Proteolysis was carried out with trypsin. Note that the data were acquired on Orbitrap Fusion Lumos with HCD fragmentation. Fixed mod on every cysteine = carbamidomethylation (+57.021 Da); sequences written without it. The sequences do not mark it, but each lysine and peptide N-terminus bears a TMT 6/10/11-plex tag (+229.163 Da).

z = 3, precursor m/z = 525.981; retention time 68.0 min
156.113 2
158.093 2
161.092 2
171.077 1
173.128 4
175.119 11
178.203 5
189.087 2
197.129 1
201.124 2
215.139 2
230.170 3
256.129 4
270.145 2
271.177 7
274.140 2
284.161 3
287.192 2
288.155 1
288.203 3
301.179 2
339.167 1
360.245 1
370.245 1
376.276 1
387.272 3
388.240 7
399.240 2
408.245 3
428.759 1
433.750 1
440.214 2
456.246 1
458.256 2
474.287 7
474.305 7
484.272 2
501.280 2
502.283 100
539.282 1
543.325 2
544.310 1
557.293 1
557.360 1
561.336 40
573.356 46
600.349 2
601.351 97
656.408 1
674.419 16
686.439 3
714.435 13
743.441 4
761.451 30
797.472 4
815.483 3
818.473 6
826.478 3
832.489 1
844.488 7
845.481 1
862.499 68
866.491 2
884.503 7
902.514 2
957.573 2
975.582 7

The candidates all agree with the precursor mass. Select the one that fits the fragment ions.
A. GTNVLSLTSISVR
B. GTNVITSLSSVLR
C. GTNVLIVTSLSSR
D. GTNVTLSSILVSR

Answer: B

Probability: 99%
Interpreted peaks:
  175.119 y1 +R
  288.203 y2 +L
  387.272 y3 +V
  474.305 y4 +S
  561.336 y5 +S
  674.419 y6 +L
  761.451 y7 +S
  862.499 y8 +T
  975.582 y9 +I
  287.192 b1 +G
  388.240 b2 +T
  502.283 b3 +N
  601.351 b4 +V
  714.435 b5 +I
  815.483 b6 +T
  902.514 b7 +S
  158.093 y1-NH3
  271.177 y2-NH3
  370.245 y3-NH3
  543.325 y5-H2O
  544.310 y5-NH3
  656.408 y6-H2O
  743.441 y7-H2O
  844.488 y8-H2O
  845.481 y8-NH3
  957.573 y9-H2O
  484.272 b3-H2O
  797.472 b6-H2O
  884.503 b7-H2O
  360.245 a2
  474.287 a3
  573.356 a4
  686.439 a5
  161.092 TS-CO internal
  171.077 TS-H2O internal
  173.128 SL-CO internal
  189.087 TS internal
  197.129 IT-H2O internal
  201.124 SL internal
  215.139 IT internal
  256.129 SSV-H2O internal
  270.145 SLS-H2O internal
  274.140 SSV internal
  288.155 SLS internal
  230.170 intact tag